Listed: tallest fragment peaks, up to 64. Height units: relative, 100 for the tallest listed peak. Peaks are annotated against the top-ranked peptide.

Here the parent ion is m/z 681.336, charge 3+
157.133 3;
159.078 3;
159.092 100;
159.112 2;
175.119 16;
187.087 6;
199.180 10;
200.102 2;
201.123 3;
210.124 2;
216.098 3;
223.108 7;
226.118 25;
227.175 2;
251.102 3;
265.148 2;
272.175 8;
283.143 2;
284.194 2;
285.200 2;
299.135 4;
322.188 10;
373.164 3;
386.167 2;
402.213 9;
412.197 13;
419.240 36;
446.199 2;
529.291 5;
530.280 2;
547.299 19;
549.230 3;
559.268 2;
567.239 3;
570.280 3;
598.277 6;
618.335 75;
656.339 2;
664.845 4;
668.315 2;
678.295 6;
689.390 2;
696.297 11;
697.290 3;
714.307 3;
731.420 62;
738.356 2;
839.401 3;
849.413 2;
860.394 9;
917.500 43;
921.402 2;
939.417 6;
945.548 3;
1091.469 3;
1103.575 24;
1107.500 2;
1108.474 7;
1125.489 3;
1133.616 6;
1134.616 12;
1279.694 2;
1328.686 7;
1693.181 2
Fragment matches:
immonium W	159.092
y(1)+	175.119
internal-AQ	200.102
y(3)++	210.124
internal-TN	216.098
a(2)+	223.108
internal-PQ	226.118
b(2)+	251.102
y(2)+	322.188
internal-WW	373.164
y(3)-NH3+	402.213
internal-PQW	412.197
y(3)+	419.240
y(4)+	547.299
b(5)-H2O+	549.230
internal-FPQW	559.268
b(5)+	567.239
internal-PQWW	598.277
y(5)+	618.335
y(10)-NH3++	656.339
y(10)++	664.845
b(6)-H2O+	696.297
b(6)+	714.307
y(6)+	731.420
y(7)+	917.500
b(8)-H2O+	921.402
b(8)+	939.417
y(8)+	1103.575
b(9)-H2O+	1107.500
b(9)-NH3+	1108.474
b(9)+	1125.489
y(10)+	1328.686
Putative peptide: YSTNTFPQWWLAQPFR
P(correct): 0.99
Lower-ranked matches: none
Mods: none
Calculated monoisotopic mass: 2040.9846 Da
Matched intensity: 81%
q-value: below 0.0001
From protein: Glutamate synthase [NADPH] large chain (Pden_0488, A1AZA6)
Species: Paracoccus denitrificans
Observed mass: 2040.986 Da
Order not shown by the fragments: Y1-S2, T3-T5, P7-Q8

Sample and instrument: The sample comes from Paracoccus denitrificans SD1. Sample conditions: material: cells. Protease for the digest: trypsin. The spectra come from Orbitrap Exploris 480, and fragmentation was by HCD.